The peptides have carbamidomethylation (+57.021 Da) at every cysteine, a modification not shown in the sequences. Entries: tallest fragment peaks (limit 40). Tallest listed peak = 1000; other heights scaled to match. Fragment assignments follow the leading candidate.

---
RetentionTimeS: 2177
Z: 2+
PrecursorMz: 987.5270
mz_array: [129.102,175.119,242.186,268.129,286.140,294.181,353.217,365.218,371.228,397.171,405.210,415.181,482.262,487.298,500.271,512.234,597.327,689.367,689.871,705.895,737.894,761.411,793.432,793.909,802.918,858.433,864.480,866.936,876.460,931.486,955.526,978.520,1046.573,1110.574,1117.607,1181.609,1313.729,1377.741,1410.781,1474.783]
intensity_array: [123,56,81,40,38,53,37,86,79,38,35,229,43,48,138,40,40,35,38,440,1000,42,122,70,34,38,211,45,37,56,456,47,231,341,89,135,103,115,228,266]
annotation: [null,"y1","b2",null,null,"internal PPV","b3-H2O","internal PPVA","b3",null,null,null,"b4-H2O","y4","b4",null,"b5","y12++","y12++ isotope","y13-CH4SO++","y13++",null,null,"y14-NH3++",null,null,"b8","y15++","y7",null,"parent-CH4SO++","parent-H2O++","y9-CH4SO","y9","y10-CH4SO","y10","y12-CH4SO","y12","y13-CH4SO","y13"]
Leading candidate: IKEEPPVAPHLM(+15.99)EQLAR
Conf.: confident
Precursor mass error: -0.5 ppm
Matched intensity: 84%
Backbone bonds with an ion: 9 of 16
Protein: Kelch domain-containing protein 9 (KLHDC9, Q8NEP7)
Location: 228-244
Species: Homo sapiens

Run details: Biological source: Homo sapiens. Protease used: trypsin. Peptides were fragmented with HCD.